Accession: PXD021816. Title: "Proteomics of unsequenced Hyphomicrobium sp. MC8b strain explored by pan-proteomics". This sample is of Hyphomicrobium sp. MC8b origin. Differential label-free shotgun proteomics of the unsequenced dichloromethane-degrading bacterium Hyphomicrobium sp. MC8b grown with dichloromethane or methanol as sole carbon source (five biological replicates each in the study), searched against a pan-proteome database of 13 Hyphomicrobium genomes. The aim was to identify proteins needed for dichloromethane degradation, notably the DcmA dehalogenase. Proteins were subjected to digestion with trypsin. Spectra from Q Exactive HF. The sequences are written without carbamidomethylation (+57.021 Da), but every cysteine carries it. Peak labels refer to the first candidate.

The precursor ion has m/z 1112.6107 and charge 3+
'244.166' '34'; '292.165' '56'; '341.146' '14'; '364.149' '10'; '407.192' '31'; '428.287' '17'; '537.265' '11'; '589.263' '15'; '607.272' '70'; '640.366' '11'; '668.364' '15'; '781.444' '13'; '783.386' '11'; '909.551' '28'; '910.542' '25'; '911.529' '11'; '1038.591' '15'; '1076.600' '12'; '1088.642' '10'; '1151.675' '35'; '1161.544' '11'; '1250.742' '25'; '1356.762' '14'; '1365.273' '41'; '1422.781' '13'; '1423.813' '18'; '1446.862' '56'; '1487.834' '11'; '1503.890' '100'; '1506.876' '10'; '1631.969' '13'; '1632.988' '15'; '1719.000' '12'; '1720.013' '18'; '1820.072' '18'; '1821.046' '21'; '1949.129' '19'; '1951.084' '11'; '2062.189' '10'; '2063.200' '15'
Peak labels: -
Match: no confident match